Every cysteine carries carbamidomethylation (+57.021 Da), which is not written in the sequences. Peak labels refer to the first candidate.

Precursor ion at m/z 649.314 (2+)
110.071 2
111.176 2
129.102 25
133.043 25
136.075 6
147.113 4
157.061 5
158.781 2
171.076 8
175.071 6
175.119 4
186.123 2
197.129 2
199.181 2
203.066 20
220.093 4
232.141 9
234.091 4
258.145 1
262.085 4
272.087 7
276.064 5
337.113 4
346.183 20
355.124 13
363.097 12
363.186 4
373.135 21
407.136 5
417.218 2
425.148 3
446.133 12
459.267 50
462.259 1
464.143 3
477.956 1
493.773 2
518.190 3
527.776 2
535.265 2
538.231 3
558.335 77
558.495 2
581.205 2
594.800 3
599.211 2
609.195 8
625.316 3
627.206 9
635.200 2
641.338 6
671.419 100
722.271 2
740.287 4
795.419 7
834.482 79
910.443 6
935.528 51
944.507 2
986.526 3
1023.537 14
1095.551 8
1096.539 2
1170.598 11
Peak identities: 671.419 -> y6+, 834.482 -> y7+, 558.335 -> y5+, 935.528 -> y8+, 459.267 -> y4+, 133.043 -> imm C(cam), 346.183 -> y3+, 203.066 -> b2+, 363.097 -> b3+, 446.133 -> b4-H2O+, 627.206 -> b5+, 232.141 -> y2+, 1095.551 -> y9+, 609.195 -> b5-H2O+, 175.071 -> a2+, 136.075 -> imm Y, 276.064 -> internal DC, 407.136 -> internal CTY-H2O, 262.085 -> internal CT, 175.119 -> y1+, 234.091 -> internal CT-CO, 740.287 -> b6+, 464.143 -> b4+, 538.231 -> internal CTYI, 425.148 -> internal CTY, 599.211 -> a5+
Match: SDCTYIVLNGR (secure, 99%)
Chemical formula: C54H88N16O19S | Theoretical neutral mass: 1296.6132 Da | Explained intensity: 74% | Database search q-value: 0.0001 | From protein: Patatin-like phospholipase domain-containing protein 6 (PNPLA6, Q8IY17) | Observed mass: 1296.613 Da

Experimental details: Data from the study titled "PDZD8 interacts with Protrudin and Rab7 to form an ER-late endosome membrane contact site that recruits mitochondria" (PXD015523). The sample under study is from Homo sapiens. The sample: strain: HCT116; material: cells; treatment: DSP crosslinking; extract: immunoprecipitation, on-bead tryptic digest. Proteolysis was carried out with trypsin. The instrument used was Q Exactive Plus. Fragment m/z values are singly charged equivalents where a charge could be assigned, and as recorded otherwise.